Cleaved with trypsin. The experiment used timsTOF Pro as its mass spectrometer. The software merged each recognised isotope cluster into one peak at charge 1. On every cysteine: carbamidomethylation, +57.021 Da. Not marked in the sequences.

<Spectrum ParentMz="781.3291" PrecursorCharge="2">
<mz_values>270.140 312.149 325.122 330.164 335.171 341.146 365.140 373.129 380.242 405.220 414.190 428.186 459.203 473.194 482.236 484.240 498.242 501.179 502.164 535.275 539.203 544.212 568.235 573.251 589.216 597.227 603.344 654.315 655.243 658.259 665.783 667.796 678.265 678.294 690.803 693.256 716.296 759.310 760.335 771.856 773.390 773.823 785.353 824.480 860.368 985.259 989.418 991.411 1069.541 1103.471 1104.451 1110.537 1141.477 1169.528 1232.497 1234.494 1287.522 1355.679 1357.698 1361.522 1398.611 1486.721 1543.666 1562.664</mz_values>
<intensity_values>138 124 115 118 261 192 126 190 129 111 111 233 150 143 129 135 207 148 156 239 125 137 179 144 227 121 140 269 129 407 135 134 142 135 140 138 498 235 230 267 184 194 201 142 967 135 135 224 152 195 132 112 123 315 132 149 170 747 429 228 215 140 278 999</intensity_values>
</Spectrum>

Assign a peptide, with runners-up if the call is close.
1. ISEENETTCYMGK, probability 99%

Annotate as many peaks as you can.
312.149 [b3-H2O], 330.164 [b3], 335.171 [y3], 459.203 [b4], 498.242 [y4], 573.251 [b5], 658.259 [y5], 759.310 [y6], 860.368 [y7], 989.418 [y8], 1103.471 [y9], 1232.497 [y10], 1361.522 [y11]